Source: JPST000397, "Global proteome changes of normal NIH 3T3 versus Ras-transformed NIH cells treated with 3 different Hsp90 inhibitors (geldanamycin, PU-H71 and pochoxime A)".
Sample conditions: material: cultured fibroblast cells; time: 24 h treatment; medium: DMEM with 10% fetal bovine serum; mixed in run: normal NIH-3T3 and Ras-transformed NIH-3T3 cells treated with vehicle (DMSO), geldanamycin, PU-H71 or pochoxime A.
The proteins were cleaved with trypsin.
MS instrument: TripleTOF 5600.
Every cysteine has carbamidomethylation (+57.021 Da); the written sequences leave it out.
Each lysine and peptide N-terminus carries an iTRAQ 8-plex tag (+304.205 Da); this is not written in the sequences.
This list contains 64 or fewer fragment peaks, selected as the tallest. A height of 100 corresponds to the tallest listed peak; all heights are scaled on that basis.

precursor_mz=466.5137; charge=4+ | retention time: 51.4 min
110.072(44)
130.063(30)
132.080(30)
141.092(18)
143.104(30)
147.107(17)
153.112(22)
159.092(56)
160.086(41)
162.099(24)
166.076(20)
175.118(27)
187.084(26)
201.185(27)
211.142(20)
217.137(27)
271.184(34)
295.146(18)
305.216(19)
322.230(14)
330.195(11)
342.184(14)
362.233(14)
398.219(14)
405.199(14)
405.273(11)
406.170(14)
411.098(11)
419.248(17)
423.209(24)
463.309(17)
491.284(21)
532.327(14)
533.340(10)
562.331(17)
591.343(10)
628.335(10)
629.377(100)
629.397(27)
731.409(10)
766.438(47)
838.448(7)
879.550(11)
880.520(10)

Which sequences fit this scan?
WAQFFIHPLMIR - 99%

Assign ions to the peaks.
immonium H 110.072
immonium W 159.092
y1 175.118
PLM internal 342.184
FIH internal 398.219
y3 419.248
b1 491.284
y4 532.327
b2 562.331
y5 629.377
y6 766.438

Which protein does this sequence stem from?
Nardilysin (Nrdc, Q8BHG1), residues 301 to 312.

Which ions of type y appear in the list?
y1, y3, y4, y5 and y6.

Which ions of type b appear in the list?
b1 and b2.